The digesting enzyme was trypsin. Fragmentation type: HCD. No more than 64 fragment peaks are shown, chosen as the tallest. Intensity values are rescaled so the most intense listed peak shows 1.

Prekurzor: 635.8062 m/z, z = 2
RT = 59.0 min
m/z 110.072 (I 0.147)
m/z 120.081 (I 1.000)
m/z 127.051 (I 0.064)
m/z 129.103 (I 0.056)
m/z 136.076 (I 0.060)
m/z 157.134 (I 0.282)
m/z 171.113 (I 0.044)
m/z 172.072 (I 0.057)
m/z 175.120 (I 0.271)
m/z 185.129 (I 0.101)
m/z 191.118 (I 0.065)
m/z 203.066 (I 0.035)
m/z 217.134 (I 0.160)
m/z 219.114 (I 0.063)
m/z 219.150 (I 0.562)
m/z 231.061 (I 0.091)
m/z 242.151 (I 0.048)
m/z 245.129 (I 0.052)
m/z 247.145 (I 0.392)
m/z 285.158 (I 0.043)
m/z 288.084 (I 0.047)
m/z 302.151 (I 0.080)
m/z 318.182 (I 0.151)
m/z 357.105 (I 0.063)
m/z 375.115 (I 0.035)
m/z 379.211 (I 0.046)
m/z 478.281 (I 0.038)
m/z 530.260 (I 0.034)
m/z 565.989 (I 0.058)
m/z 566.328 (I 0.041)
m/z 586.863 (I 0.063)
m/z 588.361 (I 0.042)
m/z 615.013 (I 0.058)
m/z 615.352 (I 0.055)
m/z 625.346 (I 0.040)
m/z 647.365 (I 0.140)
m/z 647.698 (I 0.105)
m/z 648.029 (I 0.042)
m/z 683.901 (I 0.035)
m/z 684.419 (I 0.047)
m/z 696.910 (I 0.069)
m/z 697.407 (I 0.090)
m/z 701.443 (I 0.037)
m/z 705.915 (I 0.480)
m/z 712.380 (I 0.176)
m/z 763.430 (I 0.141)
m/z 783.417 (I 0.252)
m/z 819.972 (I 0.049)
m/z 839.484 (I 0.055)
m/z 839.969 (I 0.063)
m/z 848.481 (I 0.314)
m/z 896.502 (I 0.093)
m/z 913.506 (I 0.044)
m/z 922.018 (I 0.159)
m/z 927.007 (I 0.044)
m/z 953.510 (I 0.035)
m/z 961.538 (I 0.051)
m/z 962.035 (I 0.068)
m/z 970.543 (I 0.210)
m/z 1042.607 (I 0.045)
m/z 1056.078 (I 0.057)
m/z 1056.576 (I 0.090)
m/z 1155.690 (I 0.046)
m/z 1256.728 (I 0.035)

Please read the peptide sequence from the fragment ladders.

Given a precursor m/z of 635.8062 and a charge of 2+, the neutral mass equals 1269.598 Da.

y ladder as read from the C-terminus, with water plus a proton (19.018) as the base:
y1 175.120: +156.102 = R
y3 379.211: +204.091 = a gap (could be F + G, in either order)
y4 478.281: +99.070 = V
y5 625.346: +147.065 = F
y6 712.380: +87.034 = S
y7 783.417: +71.037 = A
y8 896.502: +113.085 = L/I
Interval from the last y ion to the full peptide (MH+): 374.10 = a stretch that the mass alone does not identify

With a proton (1.007) as the starting point, the b ladder from the N-terminus reads:
b2 231.061: +230.054 = tentatively D + D
b3 288.084: +57.023 = G
b4 375.115: +87.031 = S

Reading, N- to C-terminus: <gap 230.054>GSLASFV<gap 204.091>R (unresolved stretches are given as masses). Mass does not tell L from I, so L stands for either.

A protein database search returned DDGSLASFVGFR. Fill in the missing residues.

230.054 Da is DD, whose residues add up to 230.054.
204.091 Da is GF, whose residues add up to 204.090.
Total: 1269.599 Da calculated, 1269.598 Da from the precursor.

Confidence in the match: near certain
Peak labels:
120.081	imm. F
175.120	y1
783.417	y7
712.380	y6
896.502	y8
231.061	b2
357.105	b4-18
288.084	b3
379.211	y3
625.346	y5
478.281	y4
203.066	a2
375.115	b4